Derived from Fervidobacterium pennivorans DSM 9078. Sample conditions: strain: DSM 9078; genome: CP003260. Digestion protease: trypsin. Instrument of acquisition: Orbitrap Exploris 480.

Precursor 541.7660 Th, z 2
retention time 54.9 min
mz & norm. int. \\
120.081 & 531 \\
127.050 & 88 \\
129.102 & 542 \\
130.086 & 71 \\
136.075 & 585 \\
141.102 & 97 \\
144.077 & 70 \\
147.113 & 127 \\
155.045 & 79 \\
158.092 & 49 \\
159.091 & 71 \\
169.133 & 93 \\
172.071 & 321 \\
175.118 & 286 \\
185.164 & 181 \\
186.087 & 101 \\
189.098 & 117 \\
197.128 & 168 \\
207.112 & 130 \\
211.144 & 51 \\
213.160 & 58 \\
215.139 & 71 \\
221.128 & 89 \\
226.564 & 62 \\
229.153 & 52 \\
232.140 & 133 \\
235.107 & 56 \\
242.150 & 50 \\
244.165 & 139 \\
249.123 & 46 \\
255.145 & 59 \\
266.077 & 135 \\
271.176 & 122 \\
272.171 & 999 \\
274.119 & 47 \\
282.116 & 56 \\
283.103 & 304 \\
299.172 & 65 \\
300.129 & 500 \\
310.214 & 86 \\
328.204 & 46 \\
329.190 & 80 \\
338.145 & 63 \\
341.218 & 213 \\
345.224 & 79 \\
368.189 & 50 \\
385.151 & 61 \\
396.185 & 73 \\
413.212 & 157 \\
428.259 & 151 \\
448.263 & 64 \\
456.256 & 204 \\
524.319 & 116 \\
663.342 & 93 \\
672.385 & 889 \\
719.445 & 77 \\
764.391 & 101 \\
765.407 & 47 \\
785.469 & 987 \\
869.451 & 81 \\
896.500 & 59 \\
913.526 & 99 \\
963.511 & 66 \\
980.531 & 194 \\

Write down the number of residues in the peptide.
A total of 9 residues.

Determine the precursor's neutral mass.
Taking the proton mass 1.00728 off the m/z and then multiplying by 2 gives 1081.517 Da.

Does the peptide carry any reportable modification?
No, none.

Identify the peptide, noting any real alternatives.
GNFTLYDPR
Estimated probability: 99%

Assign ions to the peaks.
  175.118 y1 +R
  272.171 y2 +P
  663.342 y5 +LYD
  764.391 y6 +T
  172.071 b2 +GN
  158.092 y1-NH3
  255.145 y2-NH3
  155.045 b2-NH3
  144.077 a2
  120.081 immonium F
  136.075 immonium Y

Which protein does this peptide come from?
Flavoprotein (Ferpe_0432, H9UAM9), residues 153 to 161.

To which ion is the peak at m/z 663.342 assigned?
That's y5 at m/z 663.342, in other words the last 5 residues (LYDPR), charge 1+.

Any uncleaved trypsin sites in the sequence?
There are none.

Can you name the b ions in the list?
b2.